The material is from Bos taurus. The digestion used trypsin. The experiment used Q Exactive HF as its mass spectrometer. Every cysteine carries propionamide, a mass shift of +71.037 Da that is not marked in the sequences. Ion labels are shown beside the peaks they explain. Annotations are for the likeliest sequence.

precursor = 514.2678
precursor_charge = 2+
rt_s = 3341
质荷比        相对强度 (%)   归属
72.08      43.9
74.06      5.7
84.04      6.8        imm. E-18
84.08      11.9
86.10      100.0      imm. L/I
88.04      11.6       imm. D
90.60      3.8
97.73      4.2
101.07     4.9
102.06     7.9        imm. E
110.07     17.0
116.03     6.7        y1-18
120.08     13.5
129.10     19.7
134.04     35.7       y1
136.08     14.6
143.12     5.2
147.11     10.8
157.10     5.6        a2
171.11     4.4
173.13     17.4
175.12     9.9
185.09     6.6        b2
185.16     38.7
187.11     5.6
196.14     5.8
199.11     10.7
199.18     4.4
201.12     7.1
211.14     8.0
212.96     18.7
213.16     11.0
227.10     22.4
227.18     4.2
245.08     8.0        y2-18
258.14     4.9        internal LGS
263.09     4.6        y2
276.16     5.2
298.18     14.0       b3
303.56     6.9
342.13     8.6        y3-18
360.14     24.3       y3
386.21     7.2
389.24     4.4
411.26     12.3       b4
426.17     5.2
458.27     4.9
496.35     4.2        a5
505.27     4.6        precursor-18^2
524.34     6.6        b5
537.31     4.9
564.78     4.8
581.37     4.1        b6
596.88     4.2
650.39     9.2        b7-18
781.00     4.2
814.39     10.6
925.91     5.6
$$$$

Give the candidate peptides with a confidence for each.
{"SPIILGSPED": 0.99}